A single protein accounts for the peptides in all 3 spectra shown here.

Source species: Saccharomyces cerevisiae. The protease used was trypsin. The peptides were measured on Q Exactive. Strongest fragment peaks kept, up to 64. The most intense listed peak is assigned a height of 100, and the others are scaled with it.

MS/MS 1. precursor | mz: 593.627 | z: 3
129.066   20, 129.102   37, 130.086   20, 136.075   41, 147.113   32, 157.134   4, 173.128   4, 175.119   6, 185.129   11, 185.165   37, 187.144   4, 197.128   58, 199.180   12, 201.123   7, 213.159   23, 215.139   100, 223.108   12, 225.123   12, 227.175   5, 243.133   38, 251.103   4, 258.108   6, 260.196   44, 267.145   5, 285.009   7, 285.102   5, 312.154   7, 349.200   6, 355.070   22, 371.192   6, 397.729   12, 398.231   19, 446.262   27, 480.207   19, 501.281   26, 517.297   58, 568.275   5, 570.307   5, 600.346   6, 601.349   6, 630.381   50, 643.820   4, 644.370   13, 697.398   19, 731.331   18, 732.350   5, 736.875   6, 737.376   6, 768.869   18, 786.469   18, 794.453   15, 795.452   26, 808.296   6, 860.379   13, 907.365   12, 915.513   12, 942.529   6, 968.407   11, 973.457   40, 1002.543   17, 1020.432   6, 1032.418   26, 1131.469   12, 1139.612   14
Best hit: EISYM(+15.99)HSEGVLAGELK - confident, 99%
Peak annotations: 147.113 y1; 260.196 y2; 446.262 y4; 517.297 y5; 630.381 y6; 786.469 y8; 915.513 y9; 1002.543 y10; 1139.612 y11; 570.307 y11^2; 643.820 y12^2; 768.869 y14^2; 243.133 b2; 129.102 y1-18; 130.086 y1-17; 736.875 y14-64^2; 225.123 b2-18; 312.154 b3-18; 1131.469 b10-18; 215.139 a2; 129.066 internal AG; 157.134 internal LA-28; 173.128 internal IS-28; 185.129 internal LA; 185.165 internal VL-28; 201.123 internal IS; 213.159 internal VL; 223.108 internal SY-28; 251.103 internal SY; 258.108 internal AGE; 285.102 internal M(+15.99)H; 371.192 internal LAGE; 136.075 Imm-Y; 737.376 y14-64^2 isotope

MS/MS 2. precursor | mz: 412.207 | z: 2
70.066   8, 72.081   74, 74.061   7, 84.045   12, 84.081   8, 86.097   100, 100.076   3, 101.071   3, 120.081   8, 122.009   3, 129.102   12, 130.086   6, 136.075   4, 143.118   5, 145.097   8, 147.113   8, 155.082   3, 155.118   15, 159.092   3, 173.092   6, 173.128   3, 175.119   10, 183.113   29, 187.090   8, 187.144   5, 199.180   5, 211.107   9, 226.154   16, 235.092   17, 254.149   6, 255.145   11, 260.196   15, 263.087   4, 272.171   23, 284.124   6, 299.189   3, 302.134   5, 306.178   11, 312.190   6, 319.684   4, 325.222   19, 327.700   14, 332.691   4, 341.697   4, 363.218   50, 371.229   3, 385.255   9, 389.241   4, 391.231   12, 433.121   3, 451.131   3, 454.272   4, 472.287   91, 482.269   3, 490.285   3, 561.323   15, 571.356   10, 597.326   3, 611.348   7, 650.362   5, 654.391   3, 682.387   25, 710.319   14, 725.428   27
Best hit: LC(+45.99)ATELK - confident, 99%
Peak annotations: 147.113 y1; 260.196 y2; 389.241 y3; 490.285 y4; 561.323 y5; 710.319 y6; 263.087 b2; 129.102 y1-18; 130.086 y1-17; 371.229 y3-18; 235.092 a2; 284.124 internal ATE-18; 302.134 internal ATE; 451.131 internal C(+45.99)ATE; 74.061 Imm-T; 84.045 Imm-E-18; 84.081 Imm-K-17; 86.097 Imm-L/I

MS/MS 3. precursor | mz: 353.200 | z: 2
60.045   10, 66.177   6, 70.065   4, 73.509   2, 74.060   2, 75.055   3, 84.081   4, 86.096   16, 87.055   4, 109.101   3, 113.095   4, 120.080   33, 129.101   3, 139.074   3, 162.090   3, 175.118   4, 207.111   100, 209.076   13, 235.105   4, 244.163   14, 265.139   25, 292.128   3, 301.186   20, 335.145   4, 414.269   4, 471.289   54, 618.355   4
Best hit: SFGLGPK - confident, 99%
Peak annotations: 244.163 y2; 301.186 y3; 414.269 y4; 471.289 y5; 618.355 y6; 235.105 b2; 292.128 b3; 129.101 y1-18; 60.045 a1; 207.111 a2; 70.065 Imm-P; 84.081 Imm-K-17; 86.096 Imm-L/I; 120.080 Imm-F

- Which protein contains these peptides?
  Glutamine--fructose-6-phosphate aminotransferase [isomerizing] (GFA1, P14742).

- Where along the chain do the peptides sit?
  SFGLGPK (238-244), LCATELK (561-567), EISYMHSEGVLAGELK (593-608).

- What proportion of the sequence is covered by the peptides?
  30 of 717 amino acid residues (4%).